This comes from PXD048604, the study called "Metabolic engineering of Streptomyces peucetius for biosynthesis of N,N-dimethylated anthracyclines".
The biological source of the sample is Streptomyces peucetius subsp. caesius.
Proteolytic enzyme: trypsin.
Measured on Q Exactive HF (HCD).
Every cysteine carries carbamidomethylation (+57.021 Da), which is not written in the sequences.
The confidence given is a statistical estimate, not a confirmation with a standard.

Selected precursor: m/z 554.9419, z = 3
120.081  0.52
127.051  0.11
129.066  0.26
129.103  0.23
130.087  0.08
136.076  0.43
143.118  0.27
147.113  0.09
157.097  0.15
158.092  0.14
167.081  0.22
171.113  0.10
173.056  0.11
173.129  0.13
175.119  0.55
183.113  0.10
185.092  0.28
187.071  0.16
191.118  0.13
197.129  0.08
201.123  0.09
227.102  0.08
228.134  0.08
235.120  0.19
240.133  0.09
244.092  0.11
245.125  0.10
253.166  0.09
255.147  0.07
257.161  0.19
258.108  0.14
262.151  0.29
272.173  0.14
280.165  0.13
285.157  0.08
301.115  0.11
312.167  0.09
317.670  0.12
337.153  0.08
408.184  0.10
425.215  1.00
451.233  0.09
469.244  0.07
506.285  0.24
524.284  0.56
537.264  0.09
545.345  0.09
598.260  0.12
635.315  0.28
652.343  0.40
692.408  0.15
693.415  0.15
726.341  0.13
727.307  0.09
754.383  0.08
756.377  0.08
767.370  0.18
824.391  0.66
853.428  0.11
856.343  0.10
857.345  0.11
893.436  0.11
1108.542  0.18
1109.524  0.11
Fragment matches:
| m/z | ion |
|---|---|
| 175.119 | y1 |
| 262.151 | y2 |
| 425.215 | y3 |
| 524.284 | y4 |
| 652.343 | y5 |
| 767.370 | y6 |
| 824.391 | y7 |
| 469.244 | y8++ |
| 1108.542 | y11 |
| 129.066 | b2 |
| 258.108 | b3 |
| 726.341 | b9 |
| 158.092 | y1-NH3 |
| 245.125 | y2-NH3 |
| 635.315 | y5-NH3 |
| 317.670 | y5-H2O++ |
| 337.153 | b4-H2O |
| 537.264 | b6-H2O |
| 143.118 | int IG-CO |
| 157.097 | int PS-CO |
| 167.081 | int PS-H2O |
| 171.113 | int IG |
| 173.056 | int GD |
| 173.129 | int SI-CO |
| 183.113 | int SI-H2O |
| 185.092 | int PS |
| 187.071 | int GE |
| 201.123 | int SI |
| 227.102 | int EP |
| 228.134 | int QV |
| 244.092 | int DQ |
| 285.157 | int IGGG |
| 301.115 | int GDQ |
| 136.076 | Imm-Y |
ID: AGEPSIGGGLGDQVYSR (confidence 99%)
Mods: none
Matched intensity: 66%
Backbone bonds with an ion: 11 of 16
From protein: ATP-dependent Clp protease proteolytic subunit (clpP, A0ABY6IHH4)
Taxon: Streptomyces peucetius
Residues whose order the peaks leave open: A1-G2, P4-I6